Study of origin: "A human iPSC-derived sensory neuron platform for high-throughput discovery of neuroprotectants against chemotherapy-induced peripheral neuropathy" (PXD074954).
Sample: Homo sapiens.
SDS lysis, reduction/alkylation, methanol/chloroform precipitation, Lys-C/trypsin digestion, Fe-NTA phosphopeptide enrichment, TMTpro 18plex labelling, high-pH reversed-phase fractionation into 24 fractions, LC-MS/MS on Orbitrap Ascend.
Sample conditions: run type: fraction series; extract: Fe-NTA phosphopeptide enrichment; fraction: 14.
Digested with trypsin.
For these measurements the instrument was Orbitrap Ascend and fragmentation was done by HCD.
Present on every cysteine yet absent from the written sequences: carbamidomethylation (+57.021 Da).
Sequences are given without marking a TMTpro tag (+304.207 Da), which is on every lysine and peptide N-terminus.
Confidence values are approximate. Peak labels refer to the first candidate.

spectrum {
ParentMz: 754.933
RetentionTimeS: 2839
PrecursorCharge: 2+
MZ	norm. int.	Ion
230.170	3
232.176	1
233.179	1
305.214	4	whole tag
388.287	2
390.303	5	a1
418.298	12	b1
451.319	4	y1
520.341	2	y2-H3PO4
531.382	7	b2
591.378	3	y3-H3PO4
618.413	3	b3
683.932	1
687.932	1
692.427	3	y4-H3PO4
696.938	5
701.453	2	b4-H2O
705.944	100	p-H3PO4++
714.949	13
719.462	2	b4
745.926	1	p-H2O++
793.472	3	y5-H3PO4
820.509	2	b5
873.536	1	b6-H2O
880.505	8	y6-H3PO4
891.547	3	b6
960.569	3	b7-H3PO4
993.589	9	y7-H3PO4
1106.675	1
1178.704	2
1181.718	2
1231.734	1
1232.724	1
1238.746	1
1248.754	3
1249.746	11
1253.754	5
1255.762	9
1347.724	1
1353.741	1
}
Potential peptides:
1) IISTTAS[Phospho]K (confident)
Modified residues: phosphorylation on S7
Elemental formula: C51[13C]14H116N11[15N]4O22P
Cleavages seen: 7 of 7
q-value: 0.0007
Protein match: Vesicle-associated membrane protein-associated protein B/C (VAPB, O95292)
Location: 140-147
Taxon: Homo sapiens
Order not shown by the fragments: none